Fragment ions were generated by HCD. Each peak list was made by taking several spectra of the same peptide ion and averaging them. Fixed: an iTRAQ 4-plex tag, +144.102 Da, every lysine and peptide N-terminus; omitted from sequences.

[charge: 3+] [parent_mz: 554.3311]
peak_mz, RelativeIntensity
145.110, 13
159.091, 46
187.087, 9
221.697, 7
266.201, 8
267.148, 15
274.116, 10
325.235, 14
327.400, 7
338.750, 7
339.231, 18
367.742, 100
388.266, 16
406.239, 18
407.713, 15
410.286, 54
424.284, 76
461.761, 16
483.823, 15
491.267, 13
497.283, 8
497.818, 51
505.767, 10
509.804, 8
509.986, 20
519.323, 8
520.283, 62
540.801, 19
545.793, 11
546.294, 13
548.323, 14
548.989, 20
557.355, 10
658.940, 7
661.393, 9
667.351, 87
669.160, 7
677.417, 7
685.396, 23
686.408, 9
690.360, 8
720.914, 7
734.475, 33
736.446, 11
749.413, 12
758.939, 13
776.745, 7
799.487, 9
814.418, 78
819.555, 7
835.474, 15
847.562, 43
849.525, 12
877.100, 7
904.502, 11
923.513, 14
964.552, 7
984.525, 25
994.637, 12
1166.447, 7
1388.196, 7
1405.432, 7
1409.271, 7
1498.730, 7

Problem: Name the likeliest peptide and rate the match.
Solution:
#1 KIFGIFFNKD, 99%

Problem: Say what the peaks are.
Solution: 145.110 intact tag, 339.231 b3++, 367.742 b4++, 406.239 y2, 407.713 y5++, 424.284 b5++, 497.818 b6++, 520.283 y3, 548.323 precursor-H2O+++, 667.351 y4, 734.475 b4, 814.418 y5, 819.555 a5, 847.562 b5, 984.525 y7, 994.637 b6

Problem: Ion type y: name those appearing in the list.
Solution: y2, y3, y4, y5 and y7.